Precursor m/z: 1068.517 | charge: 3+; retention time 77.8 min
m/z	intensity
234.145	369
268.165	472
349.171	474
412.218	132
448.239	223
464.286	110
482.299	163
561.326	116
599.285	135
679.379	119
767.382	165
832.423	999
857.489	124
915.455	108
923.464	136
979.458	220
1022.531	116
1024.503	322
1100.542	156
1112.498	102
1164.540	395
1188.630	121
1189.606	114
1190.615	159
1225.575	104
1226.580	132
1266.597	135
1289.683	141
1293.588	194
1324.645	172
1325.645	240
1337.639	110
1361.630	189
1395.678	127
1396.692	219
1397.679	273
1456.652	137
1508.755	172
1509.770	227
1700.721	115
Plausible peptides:
#1 LTPVAPDAKPDWLVEDYEGQM[Oxidation]PC[Propionamide]LVDSK [40%]
Identified fragments:
832.423,y7+
349.171,y3+
268.165,internal PVA
1164.540,y10+
234.145,y2+
448.239,y4+
979.458,y8+
1293.588,y11+
1361.630,y23++
482.299,b5+
1100.542,y10-CH4SO+
1456.652,y12+
599.285,internal PC[Propionamide]LVD
412.218,internal PDAK
1226.580,b22-NH3++
561.326,y5+
1700.721,y14+
464.286,b5-H2O+

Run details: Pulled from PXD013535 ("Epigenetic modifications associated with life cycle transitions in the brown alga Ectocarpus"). The biological source of the sample is Ectocarpus siliculosus. Recorded for this sample: strain: Ec32; material: histones from isolated nuclei; extract: acid-extracted histones, SDS-PAGE gel band, protease digest. Protease used: trypsin. Acquired on Q Exactive HF-X with HCD.